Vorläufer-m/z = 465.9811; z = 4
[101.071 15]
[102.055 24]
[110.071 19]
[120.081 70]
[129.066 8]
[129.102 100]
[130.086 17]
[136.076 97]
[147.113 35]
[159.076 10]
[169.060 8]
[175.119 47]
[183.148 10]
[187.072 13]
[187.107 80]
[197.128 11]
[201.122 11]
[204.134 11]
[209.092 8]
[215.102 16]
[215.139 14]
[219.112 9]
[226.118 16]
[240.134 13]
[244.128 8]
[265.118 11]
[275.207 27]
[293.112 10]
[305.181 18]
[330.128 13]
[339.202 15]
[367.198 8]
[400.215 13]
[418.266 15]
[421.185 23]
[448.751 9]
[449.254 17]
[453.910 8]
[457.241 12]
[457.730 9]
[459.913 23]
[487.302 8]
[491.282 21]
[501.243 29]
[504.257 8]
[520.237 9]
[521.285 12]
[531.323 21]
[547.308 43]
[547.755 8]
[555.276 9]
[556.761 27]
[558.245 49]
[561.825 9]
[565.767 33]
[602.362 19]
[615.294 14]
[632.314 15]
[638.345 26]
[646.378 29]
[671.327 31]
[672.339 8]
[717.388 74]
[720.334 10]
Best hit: NKFNQVESDKLHMDR, near certain, 99%
Elemental formula: C78H125N25O26S | Monoisotopic mass: 1859.8948 Da | Share of listed intensity explained: 31% | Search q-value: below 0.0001 | Protein's organism: Mus musculus | Observed mass: 1859.895 Da | Residues whose order the peaks leave open: N1-N4, M13-D14
Explained peaks: 120.081: imm. F, 558.245: y4, 175.119: y1, 565.767: y9²⁺, 671.327: y5, 501.243: y8²⁺, 556.761: y9-H2O²⁺, 102.055: imm. E, 421.185: y3, 110.071: imm. H, 226.118: b2-NH3, 101.071: imm. Q, 632.314: b5, 615.294: y10²⁺, 400.215: y6²⁺, 457.730: y7²⁺, 504.257: b4
Likely interfering peptide: EGVVEITGK (2+), giving 147.113: y1, 187.072: b2, 204.134: y2, 305.181: y3, 418.266: y4, 547.308: y5, 646.378: y6

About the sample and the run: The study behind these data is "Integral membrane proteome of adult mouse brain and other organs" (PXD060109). Sample organism: Mus musculus. Conditions of this sample: genotype: wild type; material: bladder; extract: integral membrane fraction (carbonate-extracted); time: adult. Proteolysis was carried out with trypsin.